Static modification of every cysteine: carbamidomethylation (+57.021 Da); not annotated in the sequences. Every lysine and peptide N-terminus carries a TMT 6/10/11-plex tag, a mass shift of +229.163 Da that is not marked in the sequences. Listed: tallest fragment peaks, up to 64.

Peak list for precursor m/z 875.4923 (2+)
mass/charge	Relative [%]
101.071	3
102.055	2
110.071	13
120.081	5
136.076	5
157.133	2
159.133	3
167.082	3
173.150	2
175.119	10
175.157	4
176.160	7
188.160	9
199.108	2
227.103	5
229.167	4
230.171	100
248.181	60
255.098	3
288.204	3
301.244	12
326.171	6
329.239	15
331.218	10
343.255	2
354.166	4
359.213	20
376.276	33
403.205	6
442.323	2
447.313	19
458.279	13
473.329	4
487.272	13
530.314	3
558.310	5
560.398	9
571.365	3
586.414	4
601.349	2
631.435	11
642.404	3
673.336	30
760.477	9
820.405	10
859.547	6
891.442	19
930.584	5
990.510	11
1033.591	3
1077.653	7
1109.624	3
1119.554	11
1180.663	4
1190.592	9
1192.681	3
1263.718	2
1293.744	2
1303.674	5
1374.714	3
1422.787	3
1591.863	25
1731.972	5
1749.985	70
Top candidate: EQADFAVEALAK
Estimated probability: 99%
Modifications: only the fixed ones; Mass error: -0.8 ppm; Intensity explained: 63%; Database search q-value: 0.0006; Stretches of unproven order: none
Peak assignments: 101.071 -> imm(Q), 102.055 -> imm(E), 120.081 -> imm(F), 230.171 -> cleaved tag, 331.218 -> a1, 359.213 -> b1, 376.276 -> y1, 447.313 -> y2, 487.272 -> b2, 530.314 -> a3, 558.310 -> b3, 560.398 -> y3, 631.435 -> y4, 673.336 -> b4, 760.477 -> y5, 820.405 -> b5, 859.547 -> y6, 891.442 -> b6, 930.584 -> y7, 990.510 -> b7, 1077.653 -> y8, 1119.554 -> b8, 1190.592 -> b9, 1192.681 -> y9, 1263.718 -> y10, 1303.674 -> b10, 1374.714 -> b11, 1749.985 -> parent

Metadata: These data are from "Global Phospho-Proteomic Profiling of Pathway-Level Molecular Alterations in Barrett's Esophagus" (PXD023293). The sample was sourced from Homo sapiens. Conditions of this sample: material: esophageal biopsy; multiplexed: Barrett's esophagus, paired adjacent normal and non-Barrett's control biopsies. Proteolysis was carried out with trypsin. The instrument in this experiment was Q Exactive HF-X. Where isotope peaks gave a fragment's charge, it was converted to its singly charged m/z.